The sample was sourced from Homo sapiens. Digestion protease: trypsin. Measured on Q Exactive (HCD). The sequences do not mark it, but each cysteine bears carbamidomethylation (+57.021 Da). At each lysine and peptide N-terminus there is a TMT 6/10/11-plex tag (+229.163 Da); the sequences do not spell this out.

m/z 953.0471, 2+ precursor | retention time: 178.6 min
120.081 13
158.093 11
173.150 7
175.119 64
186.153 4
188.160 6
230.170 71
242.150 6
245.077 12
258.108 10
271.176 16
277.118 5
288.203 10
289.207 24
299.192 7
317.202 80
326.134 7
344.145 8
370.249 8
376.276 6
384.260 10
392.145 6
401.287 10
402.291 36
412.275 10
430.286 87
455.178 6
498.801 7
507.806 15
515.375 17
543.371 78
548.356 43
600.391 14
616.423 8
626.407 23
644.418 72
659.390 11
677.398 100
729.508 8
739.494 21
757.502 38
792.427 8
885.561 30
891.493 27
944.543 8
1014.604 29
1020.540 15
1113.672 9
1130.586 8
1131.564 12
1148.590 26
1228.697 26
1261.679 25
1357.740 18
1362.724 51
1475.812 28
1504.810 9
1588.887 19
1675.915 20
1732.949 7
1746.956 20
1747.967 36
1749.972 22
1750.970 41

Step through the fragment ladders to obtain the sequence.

The neutral mass calculated from the precursor m/z 953.0471 and charge 2+ is 1904.080 Da.

Take water plus a proton (19.018) as the start and read the y series from the C-terminus:
y1 175.119: +156.101 = R
y2 288.203: +113.084 = L/I
y3 401.287: +113.084 = L/I
y4 548.356: +147.069 = F
y5 677.398: +129.042 = E
y6 792.427: +115.029 = D
y7 891.493: +99.066 = V
y8 1020.540: +129.047 = E
y9 1148.590: +128.050 = Q
y10 1261.679: +113.089 = L/I
y11 1362.724: +101.045 = T
y12 1475.812: +113.088 = L/I
y13 1588.887: +113.075 = L/I
Remaining mass between the last y ion and MH+: 316.20 = S with the terminal +229.16

b ladder, starting at 1.007 for a proton, read from the N-terminus:
b1 317.202: +316.195 = S with the terminal +229.16
b2 430.286: +113.084 = L/I
b3 543.371: +113.085 = L/I
b4 644.418: +101.047 = T
b5 757.502: +113.084 = L/I
b6 885.561: +128.059 = Q
b7 1014.604: +129.043 = E
b8 1113.672: +99.068 = V
b9 1228.697: +115.025 = D
b10 1357.740: +129.043 = E
b11 1504.810: +147.070 = F
Last b -> MH+ - H2O (whole peptide): 382.27 = an unresolved gap

The matched peptide reads SLLTIQEVDEFLLR and has a calculated mass of 1904.082 Da. The steps do not tell L from I, so the letters chosen there are not shown by the ladders.

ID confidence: almost certain, 99%
Peaks accounted for:
677.398,y5
430.286,b2
317.202,b1
543.371,b3
644.418,b4
230.170,intact tag
175.119,y1
1362.724,y11
548.356,y4
757.502,b5
402.291,a2
885.561,b6
1014.604,b7
1475.812,y12
891.493,y7
1228.697,b9
1148.590,y9
1261.679,y10
289.207,a1
626.407,b4-18
739.494,b5-18
1588.887,y13
1357.740,b10
515.375,a3
271.176,y2-17
1020.540,y8
120.081,imm(F)
245.077,internal-DE
1131.564,y9-17
158.093,y1-17
659.390,y5-18
384.260,y3-17
258.108,internal-QE
288.203,y2
401.287,y3
412.275,b2-18
1113.672,b8
1504.810,b11
729.508,a5
616.423,a4
1130.586,y9-18
344.145,internal-EVD
792.427,y6
944.543,parent-17^2
326.134,internal-EVD-18
242.150,internal-IQ
392.145,internal-DEF
277.118,internal-EF